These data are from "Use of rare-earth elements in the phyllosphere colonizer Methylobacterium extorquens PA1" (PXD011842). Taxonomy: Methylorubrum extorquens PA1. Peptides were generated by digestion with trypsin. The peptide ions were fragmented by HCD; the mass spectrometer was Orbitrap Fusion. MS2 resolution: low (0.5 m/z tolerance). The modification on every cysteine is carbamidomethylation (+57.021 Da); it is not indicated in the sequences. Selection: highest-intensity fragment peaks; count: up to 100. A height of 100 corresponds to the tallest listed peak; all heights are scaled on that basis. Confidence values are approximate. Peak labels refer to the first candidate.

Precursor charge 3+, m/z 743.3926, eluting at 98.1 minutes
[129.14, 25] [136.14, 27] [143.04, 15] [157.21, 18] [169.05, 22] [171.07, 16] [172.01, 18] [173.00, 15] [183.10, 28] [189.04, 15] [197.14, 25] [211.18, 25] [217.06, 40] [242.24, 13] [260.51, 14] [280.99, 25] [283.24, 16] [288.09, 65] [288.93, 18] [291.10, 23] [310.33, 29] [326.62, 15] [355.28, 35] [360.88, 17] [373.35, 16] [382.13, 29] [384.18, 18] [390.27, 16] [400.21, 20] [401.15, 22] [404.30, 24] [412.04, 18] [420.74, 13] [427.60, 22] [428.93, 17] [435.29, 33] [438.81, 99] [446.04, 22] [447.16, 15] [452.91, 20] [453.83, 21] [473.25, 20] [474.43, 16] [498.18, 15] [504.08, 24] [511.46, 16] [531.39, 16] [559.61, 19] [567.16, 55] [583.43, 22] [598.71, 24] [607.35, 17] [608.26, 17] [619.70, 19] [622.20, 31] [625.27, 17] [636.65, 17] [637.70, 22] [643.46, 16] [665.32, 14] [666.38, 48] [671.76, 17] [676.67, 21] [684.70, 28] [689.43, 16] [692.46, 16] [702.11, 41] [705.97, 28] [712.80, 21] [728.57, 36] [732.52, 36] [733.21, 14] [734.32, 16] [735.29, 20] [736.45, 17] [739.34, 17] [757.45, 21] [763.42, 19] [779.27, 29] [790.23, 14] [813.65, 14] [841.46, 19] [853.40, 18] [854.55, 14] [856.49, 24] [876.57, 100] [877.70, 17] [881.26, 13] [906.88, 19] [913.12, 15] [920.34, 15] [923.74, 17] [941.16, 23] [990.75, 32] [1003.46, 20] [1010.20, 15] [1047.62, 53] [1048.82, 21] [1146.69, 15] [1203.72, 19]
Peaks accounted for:
y1-H2O: 129.14
Imm-Y: 136.14
a2: 189.04
b2: 217.06
b3: 288.09
y3: 291.10
b4: 401.15
y4: 404.30
y8^2+: 438.81
y5: 567.16
y6: 666.38
y7: 779.27
b8: 853.40
y8: 876.57
y8 iso1: 877.70
b18^2+: 913.12
y9: 990.75
y10: 1047.62
y11: 1146.69
y12: 1203.72
Interpretation: TDAIFYAAATGVGNPIVYLGSK
Match confidence: almost certain, 99%
Modifications: none
Monoisotopic mass: 2227.1525 Da
Precursor error: +1.6 ppm
Matched intensity: 32%
Bond coverage: 14 of 21
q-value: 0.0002
Protein match: Phosphoribosylformylglycinamidine synthase subunit PurL (purL, A0AAX3WEU2)
Location: 191-212
Protein's organism: Methylorubrum extorquens
Precursor neutral mass: 2227.156 Da